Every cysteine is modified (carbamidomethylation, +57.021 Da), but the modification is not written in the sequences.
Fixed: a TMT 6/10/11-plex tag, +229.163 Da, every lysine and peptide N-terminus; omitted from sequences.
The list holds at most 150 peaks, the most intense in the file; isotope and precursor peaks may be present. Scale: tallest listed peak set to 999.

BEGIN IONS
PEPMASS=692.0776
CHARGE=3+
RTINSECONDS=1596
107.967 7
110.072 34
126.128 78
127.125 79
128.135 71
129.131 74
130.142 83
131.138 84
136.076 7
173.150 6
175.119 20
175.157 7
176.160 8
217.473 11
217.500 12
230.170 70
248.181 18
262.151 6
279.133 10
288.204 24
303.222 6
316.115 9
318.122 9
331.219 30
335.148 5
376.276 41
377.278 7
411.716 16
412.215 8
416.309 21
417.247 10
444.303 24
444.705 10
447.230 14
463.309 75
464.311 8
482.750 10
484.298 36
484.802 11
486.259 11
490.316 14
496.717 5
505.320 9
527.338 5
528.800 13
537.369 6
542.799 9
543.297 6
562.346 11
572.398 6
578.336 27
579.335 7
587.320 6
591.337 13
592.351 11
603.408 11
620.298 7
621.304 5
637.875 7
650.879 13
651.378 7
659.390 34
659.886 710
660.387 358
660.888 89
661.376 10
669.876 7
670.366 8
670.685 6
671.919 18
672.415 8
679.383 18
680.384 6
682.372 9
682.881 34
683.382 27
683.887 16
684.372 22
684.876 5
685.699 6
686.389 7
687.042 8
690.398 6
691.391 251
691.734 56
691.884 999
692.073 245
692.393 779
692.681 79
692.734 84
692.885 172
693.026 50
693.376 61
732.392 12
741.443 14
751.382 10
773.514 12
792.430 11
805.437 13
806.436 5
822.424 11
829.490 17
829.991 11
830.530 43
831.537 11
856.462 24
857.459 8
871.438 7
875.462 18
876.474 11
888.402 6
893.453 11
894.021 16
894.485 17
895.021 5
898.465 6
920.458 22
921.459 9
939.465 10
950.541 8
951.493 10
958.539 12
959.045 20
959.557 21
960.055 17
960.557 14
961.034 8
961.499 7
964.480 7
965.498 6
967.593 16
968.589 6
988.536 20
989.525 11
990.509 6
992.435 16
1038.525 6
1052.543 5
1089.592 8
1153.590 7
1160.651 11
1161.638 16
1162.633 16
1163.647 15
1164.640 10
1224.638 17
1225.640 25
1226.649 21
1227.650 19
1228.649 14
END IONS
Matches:
1. EKKPGDLSDELR	fairly high, 90%
Elemental formula: C82[13C]12H159N20[15N]3O28; Precursor error: +3.4 ppm; Matched intensity: 16%; Taxon: Rattus norvegicus; Residues whose order the peaks leave open: E1-K3, P4-D6, L7-D9
Assigned peaks: 175.119 (y1); 288.204 (y2); 417.247 (y3); 732.392 (y6); 537.369 (b3(2+)); 671.919 (b6(2+)); 829.490 (b9(2+)); 894.021 (b10(2+)); 950.541 (b11(2+)); 331.219 (a1); 692.073 (p(3+)); 230.170 (whole tag); 126.128 (tag reporter); 127.125 (tag reporter); 128.135 (tag reporter); 129.131 (tag reporter); 130.142 (tag reporter); 131.138 (tag reporter); 672.415 (b6(2+) iso1); 829.991 (b9(2+) iso1)
Probably co-isolated: GTSFEAAAASGGSASSEK (3+), giving 376.276 (y1); 505.320 (y2); 592.351 (y3); 679.383 (y4); 751.382 (b5); 822.424 (b6); 893.453 (b7); 951.493 (y8); 1038.525 (y9)

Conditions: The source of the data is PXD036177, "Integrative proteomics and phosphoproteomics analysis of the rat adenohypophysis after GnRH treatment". Derived from Rattus norvegicus. Sample conditions: material: adenohypophysis; multiplexed conditions: negative control and GnRH (gonadorelin) treated. For digestion, trypsin was used. Peptides were fragmented with HCD and the spectra were recorded on Q Exactive HF.